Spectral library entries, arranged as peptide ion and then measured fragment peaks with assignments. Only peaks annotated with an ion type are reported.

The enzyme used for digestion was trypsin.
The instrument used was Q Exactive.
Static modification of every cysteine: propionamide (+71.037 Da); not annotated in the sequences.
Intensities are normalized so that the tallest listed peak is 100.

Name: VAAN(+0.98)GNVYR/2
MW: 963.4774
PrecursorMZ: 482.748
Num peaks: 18
115.0871 17 int. AA-CO
136.0759 25 imm. Y
143.0822 10 int. AA
143.1182 84 a2
158.0923 8 y1-NH3
159.0767 17 int. AN(+0.98)-CO
171.1131 83 b2
175.1194 48 y1
187.0717 9 int. AN(+0.98)
321.1559 6 y2-NH3
338.1829 14 y2
437.2518 7 y3
551.2952 10 y4
608.3162 59 y5
706.3193 9 y6-NH3
723.3433 67 y6
794.3808 100 y7
865.4177 39 y8
Est. probability: 99%

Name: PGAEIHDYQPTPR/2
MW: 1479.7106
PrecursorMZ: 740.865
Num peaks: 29
101.0718 12 imm. Q
110.0718 27 imm. H
129.0662 19 int. GA
136.0760 20 imm. Y
155.0818 22 b2
175.1196 20 y1
226.1191 37 b3
251.1514 10 int. IH
255.1459 16 y2-NH3
258.1091 16 int. GAE
272.1720 16 y2
327.1674 18 a4
337.1518 9 b4-H2O
355.1618 100 b4
440.2520 25 a5
468.2464 21 b5
470.2735 36 y4
507.2440 26 y8^2
577.3143 10 a6
598.3313 14 y5
605.3078 18 b6
663.8275 11 y11^2
692.3390 20 y12^2
720.3358 17 b7
761.3961 59 y6
876.4222 58 y7
1011.4569 12 b9
1013.4816 100 y8
1126.5680 32 y9
Est. probability: 99%

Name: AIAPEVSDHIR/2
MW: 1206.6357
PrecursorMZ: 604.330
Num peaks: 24
110.0718 38 imm. H
141.1024 20 int. AP-CO
157.1339 93 a2
158.0928 17 y1-NH3
169.0975 19 int. AP
175.1193 100 y1
185.1288 98 b2
199.1082 28 int. PE-CO
201.1238 36 int. EV-CO
227.1027 49 int. PE
229.1175 17 int. EV
256.1659 14 b3
288.2034 11 y2
298.1394 14 int. APE
326.1713 12 int. PEV
425.2632 37 y3
428.2155 14 y7^2
476.7469 93 y8^2
512.2652 21 y9^2
627.3226 49 y5
726.3893 65 y6
855.4338 42 y7
952.4860 86 y8
1023.5183 29 y9
Est. probability: 99%

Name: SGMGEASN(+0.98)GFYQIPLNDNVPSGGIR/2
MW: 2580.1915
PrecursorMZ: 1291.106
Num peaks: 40
104.0533 2 imm. M
120.0814 3 imm. F
136.0758 3 imm. Y
175.1193 7 y1
187.0716 1 int. GE
258.1099 5 int. GEA
292.1285 3 int. YQ
389.1483 2 int. MGEA
402.2481 3 y4
444.1573 2 b5-H2O
462.1676 2 b5
515.1943 3 b6-H2O
533.2057 3 b6
569.3084 3 y6-NH3
586.3320 43 y6
602.2249 2 b7-H2O
653.3293 5 int. PLNDNV
685.3998 3 y7
774.2736 2 b9-H2O
799.4431 13 y8
914.4697 5 y9
921.3517 2 b10-H2O
939.3599 3 b10
1028.5101 6 y10
1084.3995 1 b11-H2O
1102.4237 2 b11
1141.6049 3 y11
1212.4556 3 b12-H2O
1221.6266 6 y12-NH3
1230.4578 4 b12
1238.6514 100 y12
1325.5627 3 b13-H2O
1351.7330 13 y13
1462.7659 3 y14-NH3
1479.7880 7 y14
1642.8521 6 y15
1789.9027 2 y16
1846.9556 3 y17
1961.9657 2 y18
2048.9712 1 y19
Est. probability: 98%